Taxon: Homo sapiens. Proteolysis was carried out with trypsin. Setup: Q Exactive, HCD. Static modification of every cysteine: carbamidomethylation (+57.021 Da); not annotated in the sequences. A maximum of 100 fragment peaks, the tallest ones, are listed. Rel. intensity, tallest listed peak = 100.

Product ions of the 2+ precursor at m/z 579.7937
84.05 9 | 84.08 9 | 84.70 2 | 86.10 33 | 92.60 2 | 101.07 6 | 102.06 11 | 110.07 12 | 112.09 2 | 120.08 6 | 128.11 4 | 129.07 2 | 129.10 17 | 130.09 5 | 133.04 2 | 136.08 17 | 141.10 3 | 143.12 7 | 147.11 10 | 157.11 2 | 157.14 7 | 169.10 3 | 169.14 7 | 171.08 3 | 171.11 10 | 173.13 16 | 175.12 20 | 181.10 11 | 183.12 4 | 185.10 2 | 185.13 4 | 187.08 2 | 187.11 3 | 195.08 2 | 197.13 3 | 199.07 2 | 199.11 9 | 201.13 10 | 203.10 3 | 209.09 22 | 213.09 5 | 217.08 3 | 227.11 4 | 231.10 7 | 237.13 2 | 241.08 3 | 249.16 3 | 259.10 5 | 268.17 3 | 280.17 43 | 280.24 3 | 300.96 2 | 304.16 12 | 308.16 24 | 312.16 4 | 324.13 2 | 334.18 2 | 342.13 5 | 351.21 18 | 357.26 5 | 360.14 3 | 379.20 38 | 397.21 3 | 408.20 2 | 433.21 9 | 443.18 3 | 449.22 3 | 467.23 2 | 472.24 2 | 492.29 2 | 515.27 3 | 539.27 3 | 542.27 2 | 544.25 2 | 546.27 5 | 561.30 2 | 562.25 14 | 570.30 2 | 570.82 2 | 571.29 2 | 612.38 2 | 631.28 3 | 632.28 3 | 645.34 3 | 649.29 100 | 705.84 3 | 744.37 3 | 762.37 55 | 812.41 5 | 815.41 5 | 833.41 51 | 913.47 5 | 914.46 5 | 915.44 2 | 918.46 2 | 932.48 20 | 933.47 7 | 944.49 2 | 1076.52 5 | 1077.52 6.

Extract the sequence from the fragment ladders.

The precursor appears at m/z 579.7937 with charge 2+; its neutral mass is 1157.573 Da.

y ions: C-terminus first, starting mass water plus a proton (19.018):
y1 175.12: +156.10 = R
y2 304.16: +129.04 = E
y3 433.21: +129.05 = E
y4 562.25: +129.04 = E
y5 649.29: +87.04 = S
y6 762.37: +113.08 = L/I
y7 833.41: +71.04 = A
y8 932.48: +99.07 = V
What remains between the final y ion and the whole peptide (MH+)? 226.10 = possibly E + P

b series, N-terminal end first, starting from the mass of a proton (1.007):
b2 227.11: +226.10 = possibly E + P
b4 397.21: +170.10 = possibly A + V, or G + L/I

The steps fix [226.10]VALSEEER, where a mass stands for residues that they leave open. L is written for L/I.

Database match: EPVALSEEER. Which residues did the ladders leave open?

EP weighs 226.095, for the gap of 226.10.
Whole peptide: calculated 1157.556 Da, measured 1157.573.

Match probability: 99%
Peaks accounted for: 84.05 (immonium E-H2O), 86.10 (immonium L/I), 102.06 (a1), 112.09 (immonium R-NH3), 143.12 (internal-VA-CO), 157.14 (internal-AL-CO), 169.14 (internal-PV-CO), 171.11 (internal-VA), 173.13 (internal-LS-CO), 175.12 (y1), 183.12 (internal-LS-H2O), 185.13 (internal-AL), 197.13 (internal-PV), 199.07 (internal-SE-H2O), 199.11 (a2), 201.13 (internal-LS), 209.09 (b2-H2O), 217.08 (internal-SE), 227.11 (b2), 231.10 (internal-EE-CO), 241.08 (internal-EE-H2O), 259.10 (internal-EE), 268.17 (internal-PVA), 304.16 (y2), 308.16 (b3-H2O), 379.20 (b4-H2O), 397.21 (b4), 408.20 (y7-H2O++), 433.21 (y3), 492.29 (b5-H2O), 515.27 (y9++), 562.25 (y4), 631.28 (y5-H2O), 649.29 (y5), 744.37 (y6-H2O), 762.37 (y6), 833.41 (y7), 932.48 (y8)